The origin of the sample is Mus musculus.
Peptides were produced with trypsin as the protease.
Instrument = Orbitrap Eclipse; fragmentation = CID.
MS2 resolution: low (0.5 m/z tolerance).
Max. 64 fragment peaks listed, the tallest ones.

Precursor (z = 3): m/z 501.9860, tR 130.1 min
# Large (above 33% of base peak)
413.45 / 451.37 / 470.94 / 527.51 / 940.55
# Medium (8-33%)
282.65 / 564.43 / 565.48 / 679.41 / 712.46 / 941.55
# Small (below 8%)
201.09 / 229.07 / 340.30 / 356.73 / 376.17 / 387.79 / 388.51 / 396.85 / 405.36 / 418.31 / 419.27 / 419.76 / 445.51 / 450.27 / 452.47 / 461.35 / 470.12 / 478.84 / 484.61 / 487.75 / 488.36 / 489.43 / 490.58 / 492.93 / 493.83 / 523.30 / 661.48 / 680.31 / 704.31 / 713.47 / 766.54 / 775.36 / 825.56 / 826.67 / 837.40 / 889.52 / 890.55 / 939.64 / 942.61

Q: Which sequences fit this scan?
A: [TMTpro]-LFFLDLK[TMTpro]
Estimated probability: 99%

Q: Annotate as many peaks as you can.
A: {"282.65": "y2++", "340.30": "y3++", "387.79": "y4-H2O++", "396.85": "y4++", "413.45": "b4++", "418.31": "b1", "451.37": "y1", "452.47": "y1 M+1", "470.94": "b5++", "527.51": "b6++", "564.43": "y2", "661.48": "y3-H2O", "679.41": "y3", "680.31": "y3 M+1", "712.46": "b3", "713.47": "b3 M+1", "825.56": "b4", "826.67": "b4 M+1", "939.64": "y5", "940.55": "b5", "941.55": "b5 M+1"}

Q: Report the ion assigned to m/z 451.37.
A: m/z 451.37, ion y1, the last residue (K), charge 1+.

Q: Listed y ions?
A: y1, y2, y3, y4 and y5.

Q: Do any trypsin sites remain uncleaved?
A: No, none.

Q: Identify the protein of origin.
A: Long-chain fatty acid transport protein 1 (Slc27a1, Q60714), residues 618 to 624.